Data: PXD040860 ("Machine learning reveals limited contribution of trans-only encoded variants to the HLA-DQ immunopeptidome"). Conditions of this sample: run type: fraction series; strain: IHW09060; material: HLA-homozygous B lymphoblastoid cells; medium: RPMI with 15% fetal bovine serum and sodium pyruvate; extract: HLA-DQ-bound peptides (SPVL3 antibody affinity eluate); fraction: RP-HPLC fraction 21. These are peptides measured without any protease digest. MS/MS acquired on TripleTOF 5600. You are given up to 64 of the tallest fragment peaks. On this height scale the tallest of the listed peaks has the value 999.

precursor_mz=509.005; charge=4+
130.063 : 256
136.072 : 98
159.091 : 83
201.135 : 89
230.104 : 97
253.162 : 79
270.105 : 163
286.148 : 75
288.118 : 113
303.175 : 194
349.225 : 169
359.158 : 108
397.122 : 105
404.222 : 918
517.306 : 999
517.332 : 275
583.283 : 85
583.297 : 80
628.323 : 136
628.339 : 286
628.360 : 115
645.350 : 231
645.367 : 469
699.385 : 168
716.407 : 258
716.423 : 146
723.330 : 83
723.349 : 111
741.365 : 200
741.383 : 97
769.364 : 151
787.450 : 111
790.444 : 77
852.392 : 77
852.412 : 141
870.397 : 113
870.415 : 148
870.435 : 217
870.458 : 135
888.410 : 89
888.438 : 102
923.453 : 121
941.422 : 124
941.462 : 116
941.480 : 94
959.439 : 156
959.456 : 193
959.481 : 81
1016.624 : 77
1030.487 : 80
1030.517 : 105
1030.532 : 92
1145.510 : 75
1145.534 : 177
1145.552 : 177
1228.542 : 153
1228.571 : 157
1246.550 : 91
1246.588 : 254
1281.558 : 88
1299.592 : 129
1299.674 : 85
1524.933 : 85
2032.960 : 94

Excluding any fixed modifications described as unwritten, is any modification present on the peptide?
No modifications to list.

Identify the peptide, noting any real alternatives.
EDLRSWTAADTAAQITQR, probability 0.99

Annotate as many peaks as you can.
ion	m/z
immonium W	159.091
internal ADT-H2O	270.105
y2-NH3+	286.148
internal ADT	288.118
y2+	303.175
internal TAAD	359.158
y3+	404.222
y4+	517.306
b5-H2O+	583.283
y5-NH3+	628.339
y5+	645.367
y6-NH3+	699.385
y6+	716.407
b6-H2O+	769.364
y7+	787.450
b7-H2O+	870.415
y8-H2O+	870.458
b7+	888.410
b8-H2O+	941.462
b8+	959.456
b9+	1030.487
b10+	1145.534
y11+	1145.552
b11-H2O+	1228.571
b11+	1246.588
b12-H2O+	1299.592

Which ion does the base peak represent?
m/z 517.306 = y4+; the last 4 residues (ITQR), charge 1+.

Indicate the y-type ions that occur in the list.
y2, y3, y4, y5, y6, y7 and y11.